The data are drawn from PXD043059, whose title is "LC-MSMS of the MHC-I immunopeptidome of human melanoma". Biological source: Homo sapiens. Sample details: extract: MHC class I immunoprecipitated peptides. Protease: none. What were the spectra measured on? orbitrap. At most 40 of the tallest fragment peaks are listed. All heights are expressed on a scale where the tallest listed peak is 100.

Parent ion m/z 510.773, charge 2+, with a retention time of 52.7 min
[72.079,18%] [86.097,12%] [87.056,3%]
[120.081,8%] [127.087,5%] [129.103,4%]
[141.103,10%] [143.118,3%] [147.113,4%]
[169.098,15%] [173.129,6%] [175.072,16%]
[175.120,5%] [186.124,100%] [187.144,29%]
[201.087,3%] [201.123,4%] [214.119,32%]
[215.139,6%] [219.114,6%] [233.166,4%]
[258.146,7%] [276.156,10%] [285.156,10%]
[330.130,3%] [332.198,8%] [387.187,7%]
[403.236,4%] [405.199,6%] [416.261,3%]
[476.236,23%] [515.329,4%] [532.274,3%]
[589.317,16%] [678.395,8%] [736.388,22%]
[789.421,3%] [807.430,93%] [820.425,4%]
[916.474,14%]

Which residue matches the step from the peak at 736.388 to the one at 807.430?
With a residue mass of 71.037, alanine (A) matches the gap of 71.042.

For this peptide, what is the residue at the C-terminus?
K (lysine).

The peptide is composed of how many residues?
It has 9 residues.

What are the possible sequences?
NVAFIAEEK [near certain]

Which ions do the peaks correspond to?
{"147.113": "y1+", "276.156": "y2+", "405.199": "y3+", "476.236": "y4+", "589.317": "y5+", "736.388": "y6+", "807.430": "y7+", "214.119": "b2+", "285.156": "b3+", "129.103": "y1-H2O+", "258.146": "y2-H2O+", "387.187": "y3-H2O+", "789.421": "y7-H2O+", "87.056": "a1+", "186.124": "a2+", "201.087": "internal AE", "219.114": "internal AF", "330.130": "internal AEE", "332.198": "internal AFI", "403.236": "internal AFIA", "72.079": "immonium V", "86.097": "immonium L/I", "120.081": "immonium F"}